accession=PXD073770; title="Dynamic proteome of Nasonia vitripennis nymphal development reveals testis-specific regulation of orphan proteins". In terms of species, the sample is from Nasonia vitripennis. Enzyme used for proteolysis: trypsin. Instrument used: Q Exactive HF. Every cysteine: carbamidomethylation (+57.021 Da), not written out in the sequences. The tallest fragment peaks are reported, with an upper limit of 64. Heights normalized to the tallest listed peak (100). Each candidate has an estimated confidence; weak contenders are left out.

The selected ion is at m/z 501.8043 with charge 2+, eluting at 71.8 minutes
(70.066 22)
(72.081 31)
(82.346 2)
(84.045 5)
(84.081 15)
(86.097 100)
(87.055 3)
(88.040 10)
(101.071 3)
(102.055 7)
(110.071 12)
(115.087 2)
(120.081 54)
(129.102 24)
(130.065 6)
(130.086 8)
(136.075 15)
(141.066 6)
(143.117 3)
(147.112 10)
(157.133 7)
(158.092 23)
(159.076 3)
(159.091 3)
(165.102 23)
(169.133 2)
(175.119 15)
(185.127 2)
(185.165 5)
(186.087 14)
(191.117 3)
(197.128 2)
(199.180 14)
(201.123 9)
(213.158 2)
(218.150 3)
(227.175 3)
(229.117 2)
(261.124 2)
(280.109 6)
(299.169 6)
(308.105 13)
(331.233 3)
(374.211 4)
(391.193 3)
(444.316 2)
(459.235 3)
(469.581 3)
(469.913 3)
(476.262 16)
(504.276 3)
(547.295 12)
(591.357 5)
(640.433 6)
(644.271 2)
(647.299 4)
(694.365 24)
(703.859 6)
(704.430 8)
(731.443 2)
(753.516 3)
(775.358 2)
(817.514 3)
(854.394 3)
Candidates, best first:
#1 NALLM[Oxidation]ILAK | 0.99
PTMs: oxidation on M5 | Calculated monoisotopic mass: 1001.5943 Da | Mass error: -0.3 ppm | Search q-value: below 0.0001 | Residues the ladder does not order: N1-A2
Assigned peaks: {"imm K-NH3": 84.081, "imm L/I": 86.097, "a1": 87.055, "y1-H2O": 129.102, "y1-NH3": 130.086, "y1": 147.112, "a2": 158.092, "b2": 186.087, "y2-NH3": 201.123, "y2": 218.150, "b3": 299.169, "y3": 331.233, "LLM[Oxidation] internal": 374.211, "y4": 444.316, "y5": 591.357, "y6-CH4SO": 640.433, "y6": 704.430, "y7-CH4SO": 753.516, "y7": 817.514}